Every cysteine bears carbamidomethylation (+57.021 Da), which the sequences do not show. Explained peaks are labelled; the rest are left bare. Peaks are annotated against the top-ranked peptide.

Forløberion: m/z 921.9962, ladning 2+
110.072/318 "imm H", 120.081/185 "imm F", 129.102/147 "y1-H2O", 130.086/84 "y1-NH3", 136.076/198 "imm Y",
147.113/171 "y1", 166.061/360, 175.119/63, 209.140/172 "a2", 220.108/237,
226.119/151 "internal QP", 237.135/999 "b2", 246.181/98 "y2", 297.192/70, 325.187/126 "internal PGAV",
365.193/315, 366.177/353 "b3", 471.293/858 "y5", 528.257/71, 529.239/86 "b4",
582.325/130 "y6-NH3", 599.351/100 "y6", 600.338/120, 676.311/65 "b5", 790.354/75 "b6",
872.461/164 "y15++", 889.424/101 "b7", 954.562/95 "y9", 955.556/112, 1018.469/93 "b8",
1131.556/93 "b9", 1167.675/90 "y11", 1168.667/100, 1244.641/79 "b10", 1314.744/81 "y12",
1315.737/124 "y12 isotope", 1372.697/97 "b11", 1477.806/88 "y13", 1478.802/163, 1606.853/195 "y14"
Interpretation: VHQ[Deamidated]YFNVELIQPGAVK
Certainty: firm
Modifications: deamidation on Q3
Elemental formula: C86H131N21O24
Precursor mass error: +5.6 ppm
Matched intensity: 78%
Protein match: Complement C3 (C3, P01024)
Location: 1463-1478
Species: Homo sapiens

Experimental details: The sample originates from Homo sapiens. Enzymatic digestion was performed using trypsin. Precursors were fragmented using HCD.